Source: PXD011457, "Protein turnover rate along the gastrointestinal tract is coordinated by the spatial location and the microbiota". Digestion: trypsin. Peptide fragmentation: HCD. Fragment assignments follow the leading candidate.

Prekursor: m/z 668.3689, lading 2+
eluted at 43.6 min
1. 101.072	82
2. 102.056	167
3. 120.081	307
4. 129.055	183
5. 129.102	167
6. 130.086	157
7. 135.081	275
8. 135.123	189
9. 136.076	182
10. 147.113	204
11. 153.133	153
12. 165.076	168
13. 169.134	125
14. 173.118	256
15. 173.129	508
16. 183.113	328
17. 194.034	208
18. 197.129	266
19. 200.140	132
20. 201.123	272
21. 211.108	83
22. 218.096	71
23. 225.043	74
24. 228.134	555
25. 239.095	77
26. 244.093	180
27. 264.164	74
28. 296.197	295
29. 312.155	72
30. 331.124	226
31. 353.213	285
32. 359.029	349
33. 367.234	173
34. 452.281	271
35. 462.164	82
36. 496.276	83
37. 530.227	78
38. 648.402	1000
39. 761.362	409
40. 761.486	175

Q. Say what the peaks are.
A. 153.133 y_1 +K(+6) | 353.213 y_3 +AE | 452.281 y_4 +V | 648.402 y_6 +PV | 761.486 y_7 +I | 201.123 b_2 +IS | 135.123 y_1-H2O | 264.164 y_2-H2O | 183.113 b_2-H2O | 312.155 b_3-H2O | 173.129 a_2 | 296.197 internal PVV | 331.124 internal SEN | 367.234 internal PVVA | 462.164 internal SENM | 496.276 internal PVVAE | 102.056 imm. E

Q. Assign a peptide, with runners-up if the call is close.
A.
#1 ISENMIPVVAEK(+6), probability 99%

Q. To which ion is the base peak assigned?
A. The ion y_6 accounts for m/z 648.402: the last 6 residues (PVVAEK), charge 1+.

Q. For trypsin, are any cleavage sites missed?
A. Count: 0.